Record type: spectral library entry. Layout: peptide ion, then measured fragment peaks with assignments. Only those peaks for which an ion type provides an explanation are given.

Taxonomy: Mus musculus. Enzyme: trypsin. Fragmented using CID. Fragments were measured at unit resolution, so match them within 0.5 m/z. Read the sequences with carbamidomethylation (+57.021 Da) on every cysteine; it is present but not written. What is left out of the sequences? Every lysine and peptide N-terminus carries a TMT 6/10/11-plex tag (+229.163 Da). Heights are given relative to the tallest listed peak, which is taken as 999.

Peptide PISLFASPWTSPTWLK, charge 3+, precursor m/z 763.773
376.3 650 y1
377.1 90 y1 13C
437.4 530 y5(2+)
480.7 93 y6(2+)
489.3 778 y2
490.3 233 y2 13C
531.5 264 y7(2+)
614.8 152 b9(2+)
656.2 255 b10-18(2+)
665.5 601 b10(2+)
672.7 415 y9(2+)
675.2 180 y3
676.3 63 y3 13C
699.7 827 b11-18(2+)
707.3 92 y10-18(2+)
709.1 192 b11(2+)
716.5 126 y10(2+)
752.0 789 y11(2+)
776.4 69 y4
808.2 99 b13(2+)
855.4 77 y5-18
858.4 154 b6
873.3 713 y5
874.3 474 y5 13C
901.3 487 b14(2+)
945.4 481 b7
946.3 304 b7 13C
948.6 129 b15-18(2+)
957.9 999 b15(2+)
960.4 265 y6
961.5 140 y6 13C
1061.3 95 y7
1062.3 77 y7 13C
1228.5 169 b9
1416.6 125 b11
Reliability: 99%

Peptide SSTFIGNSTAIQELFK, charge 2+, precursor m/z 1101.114
376.2 502 y1
523.1 243 y2
634.0 135 b4-18
636.3 563 y3
637.2 212 y3 13C
652.1 708 b4
653.2 296 b4 13C
737.1 164 a5
765.4 999 y4 or b5
822.1 242 b6
823.1 149 b6 13C
893.2 451 y5
936.3 199 b7
1006.3 282 y6 or b8-17
1023.5 254 b8
1024.4 164 b8 13C
1077.5 571 y7
1078.3 242 y7 13C
1195.3 180 b10
1265.4 226 y9
1308.4 374 b11
1436.6 929 y11
1549.6 377 y12
1565.4 295 b13
Reliability: 99%